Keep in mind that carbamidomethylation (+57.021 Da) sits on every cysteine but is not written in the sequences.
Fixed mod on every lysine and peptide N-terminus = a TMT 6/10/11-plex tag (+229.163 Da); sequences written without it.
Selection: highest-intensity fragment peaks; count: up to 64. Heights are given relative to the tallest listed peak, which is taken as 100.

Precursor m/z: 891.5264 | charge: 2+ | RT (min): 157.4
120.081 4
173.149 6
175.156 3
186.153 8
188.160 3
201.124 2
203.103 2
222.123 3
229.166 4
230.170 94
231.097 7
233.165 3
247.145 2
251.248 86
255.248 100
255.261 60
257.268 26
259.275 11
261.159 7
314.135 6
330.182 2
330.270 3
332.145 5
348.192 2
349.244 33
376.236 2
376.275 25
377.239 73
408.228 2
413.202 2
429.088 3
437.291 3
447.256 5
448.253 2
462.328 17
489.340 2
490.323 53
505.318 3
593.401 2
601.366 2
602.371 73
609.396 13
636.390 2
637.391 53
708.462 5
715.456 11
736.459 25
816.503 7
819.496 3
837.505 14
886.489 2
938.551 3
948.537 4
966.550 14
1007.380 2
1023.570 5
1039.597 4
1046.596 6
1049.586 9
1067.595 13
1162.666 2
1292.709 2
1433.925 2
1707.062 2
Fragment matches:
mz,ion
120.081,F immonium
201.124,internal VT
203.103,internal TE-CO
230.170,whole tag
231.097,internal TE
233.165,internal IF-CO
247.145,internal FV
261.159,internal IF
314.135,internal TET-H2O
330.182,internal FVT-H2O
332.145,internal TET
348.192,internal FVT
349.244,a(1)+
376.275,y(1)+
377.239,b(1)+
462.328,a(2)+
490.323,b(2)+
505.318,y(2)+
602.371,y(3)+
609.396,a(3)+
637.391,b(3)+
708.462,a(4)+
715.456,y(4)+
736.459,b(4)+
816.503,y(5)+
819.496,b(5)-H2O+
837.505,b(5)+
938.551,a(6)+
948.537,b(6)-H2O+
966.550,b(6)+
1039.597,a(7)+
1046.596,y(7)+
1049.586,b(7)-H2O+
1067.595,b(7)+
1162.666,b(8)-H2O+
Likeliest peptide: FIFVTETLPEK
Reliability: 99%
Backbone bonds with an ion: 10 of 10; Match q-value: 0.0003; From protein: Liver carboxylesterase 2-like (A0A3Q2CHP4); Species: Cyprinodon variegatus; Precursor neutral mass: 1781.038 Da; Order taken from the database: none

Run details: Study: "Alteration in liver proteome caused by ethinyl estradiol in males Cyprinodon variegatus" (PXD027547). The sample comes from Cyprinodon variegatus. Sample conditions: run type: fraction series; material: liver; sex: male; TMT mix: 5 ethinyl estradiol 100 ng/L pools and 5 solvent control (DMSO) pools; time: 7 days exposure. Cleaved with trypsin. Mass spectrometer: LTQ Orbitrap Elite.